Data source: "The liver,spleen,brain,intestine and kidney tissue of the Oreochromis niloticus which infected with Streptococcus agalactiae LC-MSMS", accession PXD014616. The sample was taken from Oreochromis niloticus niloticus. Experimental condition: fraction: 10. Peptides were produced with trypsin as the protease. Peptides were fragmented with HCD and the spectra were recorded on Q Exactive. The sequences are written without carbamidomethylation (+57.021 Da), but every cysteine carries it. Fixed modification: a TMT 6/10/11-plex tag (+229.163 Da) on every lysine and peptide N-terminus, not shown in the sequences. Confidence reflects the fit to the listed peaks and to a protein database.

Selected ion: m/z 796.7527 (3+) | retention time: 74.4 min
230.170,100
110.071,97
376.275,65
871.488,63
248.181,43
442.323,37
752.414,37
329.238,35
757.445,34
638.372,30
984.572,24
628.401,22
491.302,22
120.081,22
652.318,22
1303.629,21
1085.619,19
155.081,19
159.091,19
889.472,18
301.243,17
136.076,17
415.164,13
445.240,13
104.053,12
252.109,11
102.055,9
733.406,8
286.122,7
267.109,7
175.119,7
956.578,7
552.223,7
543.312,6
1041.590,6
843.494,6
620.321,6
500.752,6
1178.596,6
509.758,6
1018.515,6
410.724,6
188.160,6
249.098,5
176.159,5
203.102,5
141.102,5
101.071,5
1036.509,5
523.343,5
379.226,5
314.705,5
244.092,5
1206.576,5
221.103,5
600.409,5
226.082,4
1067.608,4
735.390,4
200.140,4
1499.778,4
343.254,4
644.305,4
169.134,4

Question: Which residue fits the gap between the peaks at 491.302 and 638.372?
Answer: The residue mass of phenylalanine (F) is 147.068, which matches the gap of 147.070.

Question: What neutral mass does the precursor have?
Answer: Using (m/z − 1.00728) × 3, the mass is 2387.236 Da.

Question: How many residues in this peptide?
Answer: 16 residues long.

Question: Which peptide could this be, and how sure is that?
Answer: VLWENITPGMEHNFDK
Assignment confidence: very high

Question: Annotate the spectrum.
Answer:
102.06 imm. E
104.05 imm. M
110.07 imm. H
120.08 imm. F
155.08 PG internal
159.09 imm. W
226.08 EN-H2O internal
230.17 whole tag
244.09 EN internal
249.10 EH-H2O internal
252.11 HN internal
267.11 EH internal
286.12 PGM internal
301.24 a1
329.24 b1
376.28 y1
415.16 PGME internal
442.32 b2
445.24 y5++
491.30 y2
500.75 y6-H2O++
509.76 y6++
552.22 PGMEH internal
600.41 a3
628.40 b3
638.37 y3
652.32 y9++
735.39 y4-NH3
752.41 y4
757.45 b4
843.49 a5
871.49 b5
889.47 y5
956.58 a6
984.57 b6
1018.52 y6
1067.61 b7-H2O
1085.62 b7
1206.58 y8
1303.63 y9
1499.78 b11